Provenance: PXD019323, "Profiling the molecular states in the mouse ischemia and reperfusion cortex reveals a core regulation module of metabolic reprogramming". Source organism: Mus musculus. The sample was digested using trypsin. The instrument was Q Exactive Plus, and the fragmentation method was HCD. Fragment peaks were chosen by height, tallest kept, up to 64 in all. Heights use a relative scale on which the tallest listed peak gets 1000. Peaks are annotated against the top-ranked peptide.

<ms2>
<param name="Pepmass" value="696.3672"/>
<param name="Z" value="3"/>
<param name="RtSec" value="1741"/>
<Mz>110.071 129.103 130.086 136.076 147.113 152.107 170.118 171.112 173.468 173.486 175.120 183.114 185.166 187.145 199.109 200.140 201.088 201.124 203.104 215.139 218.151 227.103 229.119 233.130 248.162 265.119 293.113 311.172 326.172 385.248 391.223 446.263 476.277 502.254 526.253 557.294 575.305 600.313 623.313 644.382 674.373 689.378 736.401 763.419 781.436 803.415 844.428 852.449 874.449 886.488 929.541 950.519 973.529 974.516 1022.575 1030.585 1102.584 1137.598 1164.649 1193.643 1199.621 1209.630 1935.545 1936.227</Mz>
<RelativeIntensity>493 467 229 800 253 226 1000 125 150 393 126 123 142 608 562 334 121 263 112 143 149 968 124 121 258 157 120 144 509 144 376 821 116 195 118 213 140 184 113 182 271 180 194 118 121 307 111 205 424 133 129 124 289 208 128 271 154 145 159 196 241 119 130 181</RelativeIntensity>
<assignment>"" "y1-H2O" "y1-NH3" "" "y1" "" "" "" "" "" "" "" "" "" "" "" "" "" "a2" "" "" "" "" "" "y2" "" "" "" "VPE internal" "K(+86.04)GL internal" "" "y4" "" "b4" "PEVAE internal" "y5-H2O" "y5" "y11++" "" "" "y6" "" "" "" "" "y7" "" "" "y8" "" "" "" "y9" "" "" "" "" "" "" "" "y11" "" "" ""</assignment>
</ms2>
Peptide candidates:
1. TEK(+86.04)GLSSVPEVAEVEPTTK [90%]
PTMs: hydroxyisobutyrylation on K3 | Theoretical neutral mass: 2086.0681 Da | Mass error: +5.6 ppm | Matched intensity: 32% | Cleavages seen: 10 of 18 | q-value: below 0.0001 | From protein: Microtubule-associated protein 2 (Map2, P20357) | Taxon: Mus musculus | Observed mass: 2086.080 Da